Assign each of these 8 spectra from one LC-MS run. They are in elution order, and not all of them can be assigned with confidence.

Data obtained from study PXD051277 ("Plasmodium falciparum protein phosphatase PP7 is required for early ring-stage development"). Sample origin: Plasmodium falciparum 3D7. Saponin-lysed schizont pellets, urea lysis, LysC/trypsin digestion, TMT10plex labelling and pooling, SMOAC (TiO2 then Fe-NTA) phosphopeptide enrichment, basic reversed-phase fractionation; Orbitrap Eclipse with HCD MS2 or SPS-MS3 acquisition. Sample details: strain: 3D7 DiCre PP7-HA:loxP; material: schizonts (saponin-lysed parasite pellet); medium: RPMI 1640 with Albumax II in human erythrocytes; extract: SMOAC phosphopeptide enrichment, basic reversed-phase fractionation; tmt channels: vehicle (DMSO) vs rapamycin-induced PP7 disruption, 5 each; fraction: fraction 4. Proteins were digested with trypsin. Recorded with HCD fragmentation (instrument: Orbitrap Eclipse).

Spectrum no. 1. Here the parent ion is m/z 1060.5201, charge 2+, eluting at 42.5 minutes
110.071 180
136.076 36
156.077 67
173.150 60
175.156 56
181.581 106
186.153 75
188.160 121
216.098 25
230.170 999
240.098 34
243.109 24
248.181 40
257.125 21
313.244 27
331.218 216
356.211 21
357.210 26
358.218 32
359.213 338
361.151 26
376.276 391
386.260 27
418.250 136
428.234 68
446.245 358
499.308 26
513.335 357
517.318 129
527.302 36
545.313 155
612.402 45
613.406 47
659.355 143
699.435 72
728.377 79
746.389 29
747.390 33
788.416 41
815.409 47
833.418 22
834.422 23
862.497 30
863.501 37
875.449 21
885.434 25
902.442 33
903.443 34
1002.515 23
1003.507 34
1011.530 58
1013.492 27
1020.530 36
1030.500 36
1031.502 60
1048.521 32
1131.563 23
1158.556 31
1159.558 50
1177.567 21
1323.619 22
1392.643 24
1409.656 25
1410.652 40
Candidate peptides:
#1 (tmt)-ESVNSSS(ph)QQYSVHK(tmt) picked at isotope +2	90%
#2 (tmt)-ESVNSS(ph)SQQYSVHK(tmt) picked at isotope +2	5%
The site of the modification is ambiguous.
Cleavages seen: 11 of 13
Protein match: Glideosome-associated protein 40, putative (PF3D7_0515700, Q8I3V1)
Peaks accounted for for the first candidate: [(110.071, "imm H"), (136.076, "imm Y"), (230.170, "cleaved tag"), (257.125, "internal-QQ"), (331.218, "a1"), (359.213, "b1"), (376.276, "y1"), (418.250, "a2"), (428.234, "b2-H2O"), (446.245, "b2"), (513.335, "y2"), (517.318, "a3"), (527.302, "b3-H2O"), (545.313, "b3"), (612.402, "y3"), (613.406, "y3 isotope"), (659.355, "b4"), (699.435, "y4"), (728.377, "b5-H2O"), (746.389, "b5"), (747.390, "b5 isotope"), (815.409, "b6-H2O"), (833.418, "b6"), (834.422, "b6 isotope"), (862.497, "y5"), (863.501, "y5 isotope"), (902.442, "b7-H3PO4"), (903.443, "b7-H3PO4 isotope"), (1030.500, "b8-H3PO4"), (1031.502, "b8-H3PO4 isotope"), (1158.556, "b9-H3PO4"), (1159.558, "b9-H3PO4 isotope")]

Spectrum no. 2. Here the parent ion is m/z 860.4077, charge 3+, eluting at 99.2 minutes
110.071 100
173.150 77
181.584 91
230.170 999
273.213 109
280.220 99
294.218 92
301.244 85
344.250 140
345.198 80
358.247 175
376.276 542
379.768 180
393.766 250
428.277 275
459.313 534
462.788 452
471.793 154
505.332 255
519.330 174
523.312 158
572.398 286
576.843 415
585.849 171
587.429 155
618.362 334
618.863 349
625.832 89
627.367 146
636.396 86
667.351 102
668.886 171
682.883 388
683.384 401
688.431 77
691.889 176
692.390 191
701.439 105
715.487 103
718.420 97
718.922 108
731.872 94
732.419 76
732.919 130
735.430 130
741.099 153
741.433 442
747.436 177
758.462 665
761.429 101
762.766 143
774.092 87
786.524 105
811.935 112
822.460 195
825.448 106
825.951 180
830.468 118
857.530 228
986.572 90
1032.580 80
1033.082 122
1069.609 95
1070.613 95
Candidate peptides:
#1 (tmt)-K(tmt)QAS(ph)S(ph)IDT(ph)EVGEIM(ox)K(tmt)	85%
Cleavages seen: 7 of 14
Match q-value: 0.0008
Protein match: Chorein N-terminal domain-containing protein (PF3D7_0522400, C0H4F8)
Peaks accounted for: [(230.170, "cleaved tag"), (294.218, "b1 2+"), (358.247, "b2 2+"), (376.276, "y1"), (393.766, "b3 2+"), (428.277, "b4-H3PO4 2+"), (459.313, "y2-CH4SO"), (523.312, "y2"), (572.398, "y3-CH4SO"), (587.429, "b1"), (625.832, "b7-H3PO4 2+"), (636.396, "y3"), (701.439, "y4-CH4SO"), (715.487, "b2"), (758.462, "y5-CH4SO"), (786.524, "b3"), (822.460, "y5"), (857.530, "y6-CH4SO"), (986.572, "y7-CH4SO")]

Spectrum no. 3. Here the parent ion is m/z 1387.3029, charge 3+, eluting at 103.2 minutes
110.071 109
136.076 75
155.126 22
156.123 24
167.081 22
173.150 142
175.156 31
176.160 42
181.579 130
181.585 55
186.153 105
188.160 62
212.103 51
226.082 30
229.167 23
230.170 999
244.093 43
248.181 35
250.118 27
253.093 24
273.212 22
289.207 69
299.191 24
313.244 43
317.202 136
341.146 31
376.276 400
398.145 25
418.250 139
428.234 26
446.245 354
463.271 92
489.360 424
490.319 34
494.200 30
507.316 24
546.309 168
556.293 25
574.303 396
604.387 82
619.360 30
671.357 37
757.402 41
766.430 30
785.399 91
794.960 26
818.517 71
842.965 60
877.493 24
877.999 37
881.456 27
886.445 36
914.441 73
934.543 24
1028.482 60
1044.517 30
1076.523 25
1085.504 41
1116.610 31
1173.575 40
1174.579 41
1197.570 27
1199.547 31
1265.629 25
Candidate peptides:
#1 (tmt)-SEQPNENGNENYM(ox)IDDLPS(ph)NK(tmt)S(ph)NDTLDIK(tmt) picked at isotope +2	50%
#2 (tmt)-SEQPNENGNENY(ph)M(ox)IDDLPSNK(tmt)S(ph)NDTLDIK(tmt) picked at isotope +2	40%
#3 (tmt)-SEQPNENGNENY(ph)M(ox)IDDLPS(ph)NK(tmt)SNDTLDIK(tmt) picked at isotope +2	5%
The site of the modification is ambiguous.
Protein match: DNA replication licensing factor MCM3 (PF3D7_0527000, Q8I3J5)
Peaks accounted for for the first candidate: [(136.076, "imm Y"), (212.103, "internal-PN"), (226.082, "internal-NE-H2O"), (230.170, "cleaved tag"), (244.093, "internal-NE"), (289.207, "a1"), (317.202, "b1"), (341.146, "internal-PNE"), (376.276, "y1"), (418.250, "a2"), (428.234, "b2-H2O"), (446.245, "b2"), (489.360, "y2"), (546.309, "a3"), (556.293, "b3-H2O"), (574.303, "b3"), (604.387, "y3"), (671.357, "b4"), (757.402, "a5"), (785.399, "b5"), (818.517, "y5"), (886.445, "a6"), (914.441, "b6"), (1028.482, "b7"), (1085.504, "b8"), (1116.610, "y8-H3PO4"), (1197.570, "y8-NH3"), (1199.547, "b9")]

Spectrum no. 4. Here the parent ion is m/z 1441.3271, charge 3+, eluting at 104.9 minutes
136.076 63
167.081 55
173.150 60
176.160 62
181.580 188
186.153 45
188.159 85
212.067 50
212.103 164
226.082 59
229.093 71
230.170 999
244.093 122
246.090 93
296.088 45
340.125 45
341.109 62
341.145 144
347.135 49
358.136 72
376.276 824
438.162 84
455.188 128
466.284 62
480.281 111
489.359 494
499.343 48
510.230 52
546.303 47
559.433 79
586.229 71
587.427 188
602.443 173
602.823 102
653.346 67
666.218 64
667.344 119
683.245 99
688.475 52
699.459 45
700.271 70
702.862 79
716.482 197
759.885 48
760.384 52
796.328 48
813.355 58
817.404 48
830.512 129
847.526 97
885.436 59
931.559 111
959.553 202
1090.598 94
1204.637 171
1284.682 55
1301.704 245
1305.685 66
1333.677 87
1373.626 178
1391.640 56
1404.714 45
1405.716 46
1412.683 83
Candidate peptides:
#1 (tmt)-K(tmt)ENEMNEANNNEDNYS(ph)DENNIPNENMNIIK(tmt) picked at isotope +1	75%
#2 (tmt)-K(tmt)ENEMNEANNNEDNY(ph)SDENNIPNENMNIIK(tmt) picked at isotope +1	10%
The site of the modification is ambiguous.
Protein match: Uncharacterized protein (PF3D7_1366300, A0A5K1K933)
Peaks accounted for for the first candidate: [(136.076, "imm Y"), (212.103, "internal-PN"), (226.082, "internal-EN-H2O"), (229.093, "internal-NN"), (230.170, "cleaved tag"), (244.093, "internal-EN"), (246.090, "internal-MN"), (340.125, "internal-NNE-H2O"), (341.145, "internal-PNE"), (358.136, "internal-NNE"), (376.276, "y1"), (455.188, "internal-PNEN"), (480.281, "b4 2+"), (489.359, "y2"), (559.433, "a1"), (586.229, "internal-PNENM"), (587.427, "b1"), (602.443, "y3"), (602.823, "b6 2+"), (667.344, "b7 2+"), (688.475, "a2"), (699.459, "y4-NH3"), (700.271, "internal-PNENMN"), (702.862, "b8 2+"), (759.885, "b9 2+"), (760.384, "b9 2+ isotope"), (830.512, "b3"), (847.526, "y5"), (931.559, "a4"), (959.553, "b4"), (1090.598, "b5"), (1204.637, "b6"), (1284.682, "y9-NH3"), (1301.704, "y9"), (1305.685, "a7"), (1333.677, "b7"), (1404.714, "b8"), (1405.716, "b8 isotope")]

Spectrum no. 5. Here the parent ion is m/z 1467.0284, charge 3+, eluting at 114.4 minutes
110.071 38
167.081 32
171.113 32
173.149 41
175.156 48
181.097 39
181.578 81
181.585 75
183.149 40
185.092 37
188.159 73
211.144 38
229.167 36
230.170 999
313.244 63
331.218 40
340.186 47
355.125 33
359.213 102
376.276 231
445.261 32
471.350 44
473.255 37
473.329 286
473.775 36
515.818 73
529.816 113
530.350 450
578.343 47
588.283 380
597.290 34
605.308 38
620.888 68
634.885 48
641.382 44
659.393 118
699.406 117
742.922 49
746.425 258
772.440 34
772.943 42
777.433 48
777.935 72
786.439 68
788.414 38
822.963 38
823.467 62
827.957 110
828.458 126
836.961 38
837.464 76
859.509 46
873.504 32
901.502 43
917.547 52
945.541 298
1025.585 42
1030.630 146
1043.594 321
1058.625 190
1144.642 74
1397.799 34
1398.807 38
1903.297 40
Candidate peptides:
#1 (tmt)-ENDK(tmt)LPLESS(ph)TITS(ph)PTESGSSDTEETPSISEGPK(tmt) picked at isotope +2	10%
#2 (tmt)-ENDK(tmt)LPLESST(ph)ITS(ph)PTESGSSDTEETPSISEGPK(tmt) picked at isotope +2	5%
#3 (tmt)-ENDK(tmt)LPLESSTITS(ph)PTESGSS(ph)DTEETPSISEGPK(tmt) picked at isotope +2	5%
#4 (tmt)-ENDK(tmt)LPLESSTITS(ph)PTES(ph)GSSDTEETPSISEGPK(tmt) picked at isotope +2	5%
The site of the modification is ambiguous.
Peaks accounted for for the first candidate: [(167.081, "internal-PS-H2O"), (183.149, "internal-LP-CO"), (185.092, "internal-PS"), (211.144, "internal-LP"), (230.170, "cleaved tag"), (331.218, "a1"), (340.186, "internal-PLE"), (359.213, "b1"), (376.276, "y1"), (445.261, "a2"), (471.350, "internal-K(tmt)L"), (473.255, "b2"), (473.329, "y2"), (473.775, "y7 2+"), (529.816, "b5 2+"), (530.350, "y3"), (578.343, "b6 2+"), (588.283, "b3"), (634.885, "b7 2+"), (641.382, "y4-H2O"), (659.393, "y4"), (699.406, "b8 2+"), (742.922, "b9 2+"), (746.425, "y5"), (777.433, "b10-H3PO4 2+"), (777.935, "b10-H3PO4 2+ isotope"), (827.957, "b11-H3PO4 2+"), (828.458, "b11-H3PO4 2+ isotope"), (859.509, "y6"), (917.547, "a4"), (945.541, "b4"), (1025.585, "y8-H2O"), (1030.630, "a5"), (1043.594, "y8"), (1058.625, "b5"), (1144.642, "y9"), (1397.799, "b8"), (1398.807, "b8 isotope")]

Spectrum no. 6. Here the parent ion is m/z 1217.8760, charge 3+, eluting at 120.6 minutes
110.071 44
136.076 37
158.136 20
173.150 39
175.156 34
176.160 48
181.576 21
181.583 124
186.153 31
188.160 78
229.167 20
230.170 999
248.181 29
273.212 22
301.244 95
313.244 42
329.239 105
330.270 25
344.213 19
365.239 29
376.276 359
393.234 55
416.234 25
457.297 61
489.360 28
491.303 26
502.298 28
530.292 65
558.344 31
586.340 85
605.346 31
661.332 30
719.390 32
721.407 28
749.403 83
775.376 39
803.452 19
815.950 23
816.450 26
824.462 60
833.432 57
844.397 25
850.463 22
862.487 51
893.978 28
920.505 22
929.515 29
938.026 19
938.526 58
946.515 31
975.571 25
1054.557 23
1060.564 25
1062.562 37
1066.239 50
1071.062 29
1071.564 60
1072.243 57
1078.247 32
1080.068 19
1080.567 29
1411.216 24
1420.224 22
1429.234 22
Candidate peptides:
#1 (tmt)-VQEYILYRRNT(ph)S(ph)S(ph)VM(ox)S(ph)NVINNNDK(tmt)	80%
#2 (tmt)-VQEYILY(ph)RRNTS(ph)S(ph)VM(ox)S(ph)NVINNNDK(tmt)	5%
The site of the modification is ambiguous.
Protein match: SNF2 helicase, putative (PF3D7_0624600, C6KT82)
Peaks accounted for for the first candidate: [(136.076, "imm Y"), (230.170, "cleaved tag"), (301.244, "a1"), (329.239, "b1"), (376.276, "y1"), (457.297, "b2"), (491.303, "y2"), (558.344, "a3"), (586.340, "b3"), (605.346, "y3"), (719.390, "y4"), (721.407, "a4"), (749.403, "b4"), (824.462, "b11-H3PO4 2+"), (833.432, "y5"), (862.487, "b5"), (946.515, "y6"), (975.571, "b6")]

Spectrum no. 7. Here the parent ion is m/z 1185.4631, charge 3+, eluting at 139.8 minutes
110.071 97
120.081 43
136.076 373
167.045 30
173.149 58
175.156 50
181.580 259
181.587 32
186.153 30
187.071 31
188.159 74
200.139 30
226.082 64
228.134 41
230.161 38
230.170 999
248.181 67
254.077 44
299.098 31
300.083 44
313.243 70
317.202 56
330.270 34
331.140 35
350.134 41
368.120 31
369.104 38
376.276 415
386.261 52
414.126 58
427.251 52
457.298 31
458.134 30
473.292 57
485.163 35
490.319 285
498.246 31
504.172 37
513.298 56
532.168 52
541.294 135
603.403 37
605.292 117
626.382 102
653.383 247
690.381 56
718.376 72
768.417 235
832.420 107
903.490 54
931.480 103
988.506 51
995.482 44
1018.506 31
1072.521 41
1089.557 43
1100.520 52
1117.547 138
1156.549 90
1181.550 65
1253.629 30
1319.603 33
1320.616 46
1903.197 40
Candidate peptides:
#1 (tmt)-M(ox)NNINYGEY(ph)LNSDDAY(ph)S(ph)SSYDYNK(tmt)	10%
#2 (tmt)-M(ox)NNINYGEY(ph)LNSDDAY(ph)SS(ph)SYDYNK(tmt)	10%
#3 (tmt)-M(ox)NNINYGEY(ph)LNSDDAYS(ph)S(ph)SYDYNK(tmt)	10%
#4 (tmt)-M(ox)NNINYGEYLNS(ph)DDAY(ph)S(ph)SSYDYNK(tmt)	10%
The site of the modification is ambiguous.
Peaks accounted for for the first candidate: [(136.076, "imm Y"), (230.170, "cleaved tag"), (350.134, "internal-YGE"), (376.276, "y1"), (427.251, "b2-CH4SO"), (473.292, "y2-NH3"), (490.319, "y2"), (541.294, "b3-CH4SO"), (605.292, "b3"), (653.383, "y3"), (690.381, "a4"), (718.376, "b4"), (768.417, "y4"), (832.420, "b5"), (931.480, "y5"), (988.506, "b7-CH4SO"), (995.482, "b6"), (1018.506, "y6"), (1117.547, "b8-CH4SO"), (1181.550, "b8")]

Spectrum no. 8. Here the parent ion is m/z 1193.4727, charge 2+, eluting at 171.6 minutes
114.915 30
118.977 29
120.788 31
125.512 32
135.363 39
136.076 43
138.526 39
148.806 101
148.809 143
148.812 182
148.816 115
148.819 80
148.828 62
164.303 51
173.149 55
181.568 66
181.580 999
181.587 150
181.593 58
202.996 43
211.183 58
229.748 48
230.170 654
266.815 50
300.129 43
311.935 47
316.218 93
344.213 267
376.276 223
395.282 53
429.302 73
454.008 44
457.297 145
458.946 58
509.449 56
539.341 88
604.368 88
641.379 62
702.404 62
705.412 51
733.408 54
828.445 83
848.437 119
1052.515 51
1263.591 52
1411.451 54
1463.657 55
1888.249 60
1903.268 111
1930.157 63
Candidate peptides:
#1 (tmt)-NLFEDY(ph)S(ph)SDGS(ph)YYK(tmt)	40%
#2 (tmt)-NLFEDY(ph)SS(ph)DGS(ph)YYK(tmt)	35%
#3 (tmt)-NLFEDYS(ph)S(ph)DGS(ph)YYK(tmt)	20%
The site of the modification is ambiguous.
Protein match: Uncharacterized protein (PF3D7_0825000, C0H4X7)
Peaks accounted for for the first candidate: [(136.076, "imm Y"), (230.170, "cleaved tag"), (316.218, "a1"), (344.213, "b1"), (376.276, "y1"), (429.302, "a2"), (457.297, "b2"), (539.341, "y2"), (604.368, "b3"), (702.404, "y3"), (705.412, "a4"), (733.408, "b4"), (828.445, "y5-H3PO4"), (848.437, "b5")]